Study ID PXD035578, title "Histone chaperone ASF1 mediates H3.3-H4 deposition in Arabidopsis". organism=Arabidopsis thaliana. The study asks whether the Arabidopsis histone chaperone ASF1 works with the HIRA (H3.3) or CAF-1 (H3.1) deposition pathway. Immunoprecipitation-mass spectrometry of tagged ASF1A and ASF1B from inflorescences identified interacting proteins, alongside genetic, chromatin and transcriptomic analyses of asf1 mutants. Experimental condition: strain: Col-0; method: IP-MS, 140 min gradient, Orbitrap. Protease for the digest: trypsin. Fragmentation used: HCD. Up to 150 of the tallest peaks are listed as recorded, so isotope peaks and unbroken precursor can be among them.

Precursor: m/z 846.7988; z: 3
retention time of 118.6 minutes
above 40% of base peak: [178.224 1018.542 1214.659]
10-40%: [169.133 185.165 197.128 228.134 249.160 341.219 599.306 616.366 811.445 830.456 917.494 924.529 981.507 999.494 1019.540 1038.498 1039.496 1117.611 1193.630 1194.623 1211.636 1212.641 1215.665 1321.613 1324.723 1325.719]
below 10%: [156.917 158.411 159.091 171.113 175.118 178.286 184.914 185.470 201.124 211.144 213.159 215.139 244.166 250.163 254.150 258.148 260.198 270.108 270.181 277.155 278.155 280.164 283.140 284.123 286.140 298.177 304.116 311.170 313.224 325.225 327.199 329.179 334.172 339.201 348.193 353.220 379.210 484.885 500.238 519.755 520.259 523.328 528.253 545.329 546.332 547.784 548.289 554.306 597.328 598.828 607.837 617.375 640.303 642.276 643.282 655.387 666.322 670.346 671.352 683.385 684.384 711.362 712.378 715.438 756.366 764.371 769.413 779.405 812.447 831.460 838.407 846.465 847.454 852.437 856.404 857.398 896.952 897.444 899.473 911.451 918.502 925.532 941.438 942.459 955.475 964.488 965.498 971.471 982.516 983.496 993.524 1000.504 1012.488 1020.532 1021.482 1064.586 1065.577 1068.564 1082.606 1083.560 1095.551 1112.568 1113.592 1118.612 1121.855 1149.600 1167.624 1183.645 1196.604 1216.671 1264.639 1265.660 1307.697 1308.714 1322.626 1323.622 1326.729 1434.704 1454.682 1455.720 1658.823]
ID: VIGYLHQLGTELPVTSDVAGEVLK
Confidence: 99%
Mods: none; Theoretical neutral mass: 2537.3741 Da; Explained intensity: 46%; Backbone bonds with an ion: 16 of 23; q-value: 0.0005; Residues whose order the peaks leave open: V1-I2, Y4-H6, G9-T10, G20-V22, L23-K24
Ion assignments: 185.165 (a2); 213.159 (b2); 228.134 (internal-VAG); 260.198 (y2); 270.181 (b3); 280.164 (internal-PVT-H2O); 286.140 (internal-DVA); 298.177 (internal-PVT); 304.116 (internal-TSD); 379.210 (internal-LHQ); 500.238 (internal-PVTSD); 545.329 (y5); 546.332 (y5 isotope); 598.828 (y12-H2O++); 599.306 (internal-PVTSDV); 607.837 (y12++); 616.366 (y6); 617.375 (y6 isotope); 683.385 (b6); 684.384 (b6 isotope); 715.438 (y7); 811.445 (b7); 812.447 (b7 isotope); 830.456 (y8); 831.460 (y8 isotope); 899.473 (y9-H2O); 917.494 (y9); 918.502 (y9 isotope); 924.529 (b8); 925.532 (b8 isotope); 1018.542 (y10); 1019.540 (y10 isotope); 1064.586 (b10-H2O); 1082.606 (b10); 1117.611 (y11); 1118.612 (y11 isotope); 1183.645 (a11); 1193.630 (b11-H2O); 1194.623 (b11-H2O isotope); 1211.636 (b11); 1212.641 (b11 isotope); 1214.659 (y12); 1215.665 (y12 isotope); 1216.671 (y12 2nd isotope); 1307.697 (b12-NH3); 1324.723 (b12); 1325.719 (b12 isotope); 1326.729 (b12 2nd isotope)